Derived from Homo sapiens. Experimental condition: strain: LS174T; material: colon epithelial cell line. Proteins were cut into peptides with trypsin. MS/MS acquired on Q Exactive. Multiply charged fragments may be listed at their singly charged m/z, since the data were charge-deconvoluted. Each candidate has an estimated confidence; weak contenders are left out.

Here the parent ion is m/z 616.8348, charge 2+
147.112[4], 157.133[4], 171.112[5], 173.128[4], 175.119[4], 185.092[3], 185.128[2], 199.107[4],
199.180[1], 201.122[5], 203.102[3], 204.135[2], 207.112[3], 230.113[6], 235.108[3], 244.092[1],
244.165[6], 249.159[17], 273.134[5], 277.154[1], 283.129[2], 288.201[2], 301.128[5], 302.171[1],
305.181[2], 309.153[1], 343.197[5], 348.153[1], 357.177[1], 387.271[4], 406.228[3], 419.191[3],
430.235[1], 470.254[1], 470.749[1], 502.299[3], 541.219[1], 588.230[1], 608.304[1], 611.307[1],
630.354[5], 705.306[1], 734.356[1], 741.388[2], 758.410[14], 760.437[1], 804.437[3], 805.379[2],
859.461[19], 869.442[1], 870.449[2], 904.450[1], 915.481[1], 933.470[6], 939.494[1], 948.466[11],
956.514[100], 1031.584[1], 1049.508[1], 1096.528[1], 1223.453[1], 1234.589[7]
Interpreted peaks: y_8 at 956.514, y_7 at 859.461, a_2 at 249.159, y_6 at 758.410, internal TQ at 230.113, internal PT-CO at 171.112, y_5 at 630.354, y_1 at 175.119, internal PT at 199.107, y_3 at 387.271, y_4 at 502.299, y_2 at 288.201, y_6-NH3 at 741.388, internal QD at 244.092, b_2 at 277.154, y_7(2+) at 430.235, y_8-NH3 at 939.494
Candidate: YIPTQQDVLR (near certain)
Mass error: -0.8 ppm; Share of listed intensity explained: 62%; Backbone bonds with an ion: 8 of 9; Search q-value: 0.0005; Order not shown by the fragments: Y1-I2